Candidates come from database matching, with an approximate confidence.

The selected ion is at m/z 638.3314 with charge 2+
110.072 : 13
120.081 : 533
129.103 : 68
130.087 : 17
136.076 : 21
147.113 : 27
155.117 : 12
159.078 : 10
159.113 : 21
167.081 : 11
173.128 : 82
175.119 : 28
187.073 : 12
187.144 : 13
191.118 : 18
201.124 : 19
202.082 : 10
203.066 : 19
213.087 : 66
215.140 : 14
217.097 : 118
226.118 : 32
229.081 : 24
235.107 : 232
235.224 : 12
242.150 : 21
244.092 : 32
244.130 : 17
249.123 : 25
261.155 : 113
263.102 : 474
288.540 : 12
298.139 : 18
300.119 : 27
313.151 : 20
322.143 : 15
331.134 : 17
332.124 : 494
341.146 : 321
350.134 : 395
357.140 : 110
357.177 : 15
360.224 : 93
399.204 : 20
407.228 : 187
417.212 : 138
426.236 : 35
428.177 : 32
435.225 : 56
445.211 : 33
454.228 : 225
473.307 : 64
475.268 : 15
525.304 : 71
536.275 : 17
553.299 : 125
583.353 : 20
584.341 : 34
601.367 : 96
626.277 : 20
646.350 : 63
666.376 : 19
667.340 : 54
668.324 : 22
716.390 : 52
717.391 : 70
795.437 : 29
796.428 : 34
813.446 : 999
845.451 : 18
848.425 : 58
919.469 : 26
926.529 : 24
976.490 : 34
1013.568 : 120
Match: FDSLPDQLVNK [99%]
Mods: none
Matched intensity: 79%
Cleavages seen: 9 of 10
Precursor neutral mass: 1274.648 Da
Peak identities: {"120.081": "immonium F", "129.103": "y1-H2O", "130.087": "y1-NH3", "147.113": "y1", "173.128": "internal-SL-CO", "201.124": "internal-SL", "203.066": "internal-DS", "213.087": "internal-PD", "235.107": "a2", "242.150": "internal-QL", "244.092": "internal-DQ", "244.130": "y2-NH3", "261.155": "y2", "263.102": "b2", "322.143": "a3", "332.124": "b3-H2O", "341.146": "internal-PDQ", "350.134": "b3", "357.177": "internal-DQL", "360.224": "y3", "407.228": "y7++", "445.211": "b4-H2O", "454.228": "internal-LPDQ", "473.307": "y4", "553.299": "internal-PDQLV", "584.341": "y5-NH3", "601.367": "y5", "667.340": "internal-PDQLVN", "716.390": "y6", "795.437": "y7-H2O", "796.428": "y7-NH3", "813.446": "y7", "926.529": "y8", "1013.568": "y9"}

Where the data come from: The sample originates from Homo sapiens. Fragmentation technique: HCD.